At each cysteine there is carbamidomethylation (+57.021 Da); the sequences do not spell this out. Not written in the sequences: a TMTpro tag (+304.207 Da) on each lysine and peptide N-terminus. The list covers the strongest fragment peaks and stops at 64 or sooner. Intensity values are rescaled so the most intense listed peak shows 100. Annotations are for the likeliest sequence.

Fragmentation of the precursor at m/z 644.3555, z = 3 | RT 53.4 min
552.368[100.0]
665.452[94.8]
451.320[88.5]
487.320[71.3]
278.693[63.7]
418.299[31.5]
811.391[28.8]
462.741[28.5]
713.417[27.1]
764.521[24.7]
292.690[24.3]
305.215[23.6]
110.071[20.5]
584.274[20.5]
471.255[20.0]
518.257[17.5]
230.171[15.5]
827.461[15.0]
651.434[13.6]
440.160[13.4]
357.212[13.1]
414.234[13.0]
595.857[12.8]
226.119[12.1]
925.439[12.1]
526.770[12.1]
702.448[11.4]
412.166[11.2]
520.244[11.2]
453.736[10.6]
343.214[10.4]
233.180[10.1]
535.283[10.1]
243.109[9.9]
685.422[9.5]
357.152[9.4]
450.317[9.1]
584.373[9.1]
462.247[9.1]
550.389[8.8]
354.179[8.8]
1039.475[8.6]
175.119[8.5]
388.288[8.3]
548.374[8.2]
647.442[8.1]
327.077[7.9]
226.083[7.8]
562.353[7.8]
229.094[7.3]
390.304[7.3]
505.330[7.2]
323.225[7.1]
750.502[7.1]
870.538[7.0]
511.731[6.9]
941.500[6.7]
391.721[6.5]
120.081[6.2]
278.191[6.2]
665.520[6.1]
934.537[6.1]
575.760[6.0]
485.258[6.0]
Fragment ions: y2 at 552.368 | y3 at 665.452 | y1 at 451.320 | b2-98 at 487.320 | b1 at 418.299 | b4 at 811.391 | b4-98 at 713.417 | y4 at 764.521 | whole tag at 305.215 | b5-98 at 827.461 | b5 at 925.439 | internal NQ at 243.109 | internal NNQ at 357.152 | b3-98 at 584.373 | b6 at 1039.475 | y3-18 at 647.442 | internal NN at 229.094 | a1 at 390.304 | b6-98 at 941.500
Candidate peptides: {"LS(+79.97)PENNQVLTK": "firm"}
Mods: phosphorylation on S2; Mass error: +1.3 ppm; Matched intensity: 52%; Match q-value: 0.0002; Taxon: Homo sapiens; Order not fixed by the main ion series: S2-E4

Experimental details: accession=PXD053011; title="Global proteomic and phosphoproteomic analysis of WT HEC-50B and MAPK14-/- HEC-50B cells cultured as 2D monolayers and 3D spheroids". The sample was prepared from Homo sapiens. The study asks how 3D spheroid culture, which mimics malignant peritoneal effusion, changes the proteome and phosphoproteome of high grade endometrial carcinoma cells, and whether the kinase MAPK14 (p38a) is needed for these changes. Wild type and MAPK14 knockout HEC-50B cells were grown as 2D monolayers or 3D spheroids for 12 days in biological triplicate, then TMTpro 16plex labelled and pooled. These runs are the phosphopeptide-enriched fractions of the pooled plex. Experimental condition: strain: HEC-50B; material: cells; time: 12 days culture; extract: phosphopeptides (Fe-NTA enrichment); mixed conditions: wild type and MAPK14 knockout, 2D monolayer and 3D spheroid; fraction: 4. Proteins were proteolysed with trypsin. How were the spectra acquired? On Orbitrap Exploris 480, using HCD.